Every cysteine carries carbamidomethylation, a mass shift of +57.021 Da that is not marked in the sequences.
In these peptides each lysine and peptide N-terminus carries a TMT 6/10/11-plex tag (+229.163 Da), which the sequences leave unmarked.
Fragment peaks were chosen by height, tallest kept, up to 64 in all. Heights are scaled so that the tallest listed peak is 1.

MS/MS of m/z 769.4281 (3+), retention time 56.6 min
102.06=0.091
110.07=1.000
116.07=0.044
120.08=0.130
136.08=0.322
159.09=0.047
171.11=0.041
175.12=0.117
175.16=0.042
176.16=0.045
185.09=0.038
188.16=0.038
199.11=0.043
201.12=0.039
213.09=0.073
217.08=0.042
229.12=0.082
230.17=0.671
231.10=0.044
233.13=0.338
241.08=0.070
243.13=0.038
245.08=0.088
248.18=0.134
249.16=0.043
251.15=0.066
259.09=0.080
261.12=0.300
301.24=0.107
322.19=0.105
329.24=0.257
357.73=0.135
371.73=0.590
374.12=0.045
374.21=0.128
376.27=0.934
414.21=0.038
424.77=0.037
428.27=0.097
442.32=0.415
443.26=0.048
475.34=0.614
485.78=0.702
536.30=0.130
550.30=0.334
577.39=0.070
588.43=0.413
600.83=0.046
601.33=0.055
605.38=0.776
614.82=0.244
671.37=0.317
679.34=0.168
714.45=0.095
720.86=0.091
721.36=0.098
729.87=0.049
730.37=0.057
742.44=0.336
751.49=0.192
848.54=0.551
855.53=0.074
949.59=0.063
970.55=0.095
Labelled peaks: 102.06 = imm. E, 110.07 = imm. H, 136.08 = imm. Y, 171.11 = internal TP-CO, 199.11 = internal TP, 201.12 = internal LD-CO, 213.09 = internal ET-H2O, 217.08 = internal DE-CO, 229.12 = internal LD, 230.17 = whole tag, 231.10 = internal ET, 233.13 = internal PY-CO, 241.08 = internal EE-H2O, 245.08 = internal DE, 251.15 = internal HL, 259.09 = internal EE, 261.12 = internal PY, 301.24 = a1, 329.24 = b1, 371.73 = b4(2+), 374.12 = internal DEE, 374.21 = internal PYL, 376.27 = y1, 414.21 = internal IYH, 424.77 = y5(2+), 428.27 = b5(2+), 442.32 = b2, 475.34 = y2, 485.78 = b6(2+), 550.30 = b7(2+), 577.39 = a3, 588.43 = y3, 605.38 = b3, 614.82 = b8(2+), 679.34 = b9(2+), 714.45 = a4, 720.86 = b10-H2O(2+), 721.36 = b10-H2O(2+) isotope, 729.87 = b10(2+), 730.37 = b10(2+) isotope, 742.44 = b4, 751.49 = y4, 848.54 = y5, 855.53 = b5, 949.59 = y6, 970.55 = b6
Plausible peptides:
#1 VIYHLDEEETPYLVK	confident
Modified residues: only the fixed ones
Formula: C102[13C]8H170N20[15N]2O31
Species: Mus musculus
Stretches of unproven order: none

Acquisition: The sample derives from Mus musculus. Sample conditions: material: CD4+ T cell blasts; extract: streptavidin affinity purification; mixed: p110δ-AviTag vs control pull-down, unstimulated vs TCR-stimulated. Proteins were subjected to digestion with trypsin. Spectra from Q Exactive Plus, fragmentation method HCD.